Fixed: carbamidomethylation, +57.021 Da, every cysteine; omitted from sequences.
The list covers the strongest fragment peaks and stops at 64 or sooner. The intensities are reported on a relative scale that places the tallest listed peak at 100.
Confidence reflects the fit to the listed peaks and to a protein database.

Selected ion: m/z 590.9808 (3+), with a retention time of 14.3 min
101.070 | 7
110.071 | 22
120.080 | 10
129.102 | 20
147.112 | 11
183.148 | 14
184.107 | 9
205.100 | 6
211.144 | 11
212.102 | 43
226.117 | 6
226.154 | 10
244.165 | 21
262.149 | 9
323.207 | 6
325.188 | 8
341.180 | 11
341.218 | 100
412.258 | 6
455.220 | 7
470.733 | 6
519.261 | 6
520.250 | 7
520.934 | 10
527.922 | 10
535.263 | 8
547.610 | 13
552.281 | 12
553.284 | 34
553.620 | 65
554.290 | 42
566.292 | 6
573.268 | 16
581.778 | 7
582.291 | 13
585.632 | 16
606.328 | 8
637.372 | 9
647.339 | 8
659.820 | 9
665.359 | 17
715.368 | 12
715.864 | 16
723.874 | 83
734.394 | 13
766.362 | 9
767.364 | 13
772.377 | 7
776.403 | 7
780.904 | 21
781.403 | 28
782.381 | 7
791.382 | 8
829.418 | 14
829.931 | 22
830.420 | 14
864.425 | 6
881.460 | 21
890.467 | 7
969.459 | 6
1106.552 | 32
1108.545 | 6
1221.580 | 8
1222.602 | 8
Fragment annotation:
- y1, 147.112
- y2, 244.165
- y3, 341.218
- y5, 606.328
- y6, 734.394
- y7, 881.460
- y10, 1221.580
- y12²⁺, 723.874
- y13²⁺, 780.904
- y13³⁺, 520.934
- y14²⁺, 829.418
- y14³⁺, 553.284
- b2, 211.144
- b3, 325.188
- b6, 665.359
- b8, 890.467
- b11²⁺, 647.339
- b12²⁺, 715.864
- y1-H2O, 129.102
- y2-H2O, 226.154
- y3-H2O, 323.207
- y7-NH3, 864.425
- y12-NH3²⁺, 715.368
- y13-NH3²⁺, 772.377
- a2, 183.148
- int. PN-CO, 184.107
- int. PN, 212.102
- int. PQ, 226.117
- int. PKD, 341.180
- int. PNPKD, 552.281
- int. PKDPQ, 566.292
- int. PQFQQH, 766.362
- Imm-Q, 101.070
- Imm-H, 110.071
- Imm-F, 120.080
- y14³⁺ iso1, 553.620
- y13²⁺ iso1, 781.403
Proposed sequence: LPNPKDPQFQQHPPK
Match confidence: very strong
Modified residues: none
Precursor mass error: -0.4 ppm
Bonds covered: 12 of 14
Taxon: Homo sapiens
Peptide ends: one end was not made by the enzyme
Order not shown by the fragments: P4-K5, P7-Q8

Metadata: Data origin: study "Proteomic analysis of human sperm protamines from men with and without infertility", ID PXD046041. Species: Homo sapiens. Sample conditions: material: sperm; extract: acid-extracted protamines, gel bands of protamine 1 and 2. Digest: trypsin. What were the spectra measured on? Orbitrap Fusion Lumos.